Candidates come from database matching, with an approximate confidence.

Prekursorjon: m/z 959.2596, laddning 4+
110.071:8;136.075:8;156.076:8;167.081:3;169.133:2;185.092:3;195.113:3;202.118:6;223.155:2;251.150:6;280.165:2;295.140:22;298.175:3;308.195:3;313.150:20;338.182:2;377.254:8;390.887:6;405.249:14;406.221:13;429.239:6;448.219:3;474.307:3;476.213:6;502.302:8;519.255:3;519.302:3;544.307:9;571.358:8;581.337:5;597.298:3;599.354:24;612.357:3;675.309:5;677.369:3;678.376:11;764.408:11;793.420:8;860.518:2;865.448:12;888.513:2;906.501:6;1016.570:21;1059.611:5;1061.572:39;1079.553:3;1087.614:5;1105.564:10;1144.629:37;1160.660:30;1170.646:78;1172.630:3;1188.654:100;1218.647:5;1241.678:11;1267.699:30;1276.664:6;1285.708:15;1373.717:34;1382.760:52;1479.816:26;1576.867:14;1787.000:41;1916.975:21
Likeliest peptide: (tmt)-RYEPIQATPPPPPLPSQYAQPSQPVTSASLHIH (99%)
Theoretical neutral mass: 3833.0103 Da | Explained intensity: 81% | Backbone bonds with an ion: 19 of 32 | Protein's organism: Homo sapiens | Termini: one end was not made by the enzyme | Order taken from the database: R1-E3, P4-I5, P13-L14, P15-Q20, S22-Q23, P24-V25, A28-S29, H31-I32
Peak identities:
1188.654  b8
1170.646  b8-H2O
1382.760  b10
1787.000  b14
1061.572  y10
1373.717  y13
1267.699  b9-H2O
1160.660  a8
1479.816  b11
599.354  int(PPPPPL)
295.140  int(PSQ-H2O)
1016.570  b6
313.150  int(PSQ)
1285.708  b9
405.249  int(PPPL)
1576.867  b12
406.221  y3
865.448  y8
764.408  y7
678.376  b3
544.307  b7++
110.071  H immonium
156.076  y1
502.302  int(PPPPL)
136.075  Y immonium
251.150  y2-H2O
1276.664  y12
476.213  int(PSQY)
1087.614  b7
675.309  int(PSQYAQ)
1059.611  a7
195.113  int(PP)
519.302  y4
185.092  int(PS)
308.195  int(PPL)
677.369  y6
167.081  int(PS-H2O)
298.175  int(LPS)
860.518  a5
888.513  b5
338.182  int(SLH)
280.165  int(LPS-H2O)

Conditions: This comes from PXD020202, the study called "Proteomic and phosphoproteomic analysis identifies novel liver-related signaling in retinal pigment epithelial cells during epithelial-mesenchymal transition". The sample derives from Homo sapiens. Proteolysis was carried out with trypsin. The measurements were made on Q Exactive. Multiply charged fragments may be listed at their singly charged m/z, since the data were charge-deconvoluted.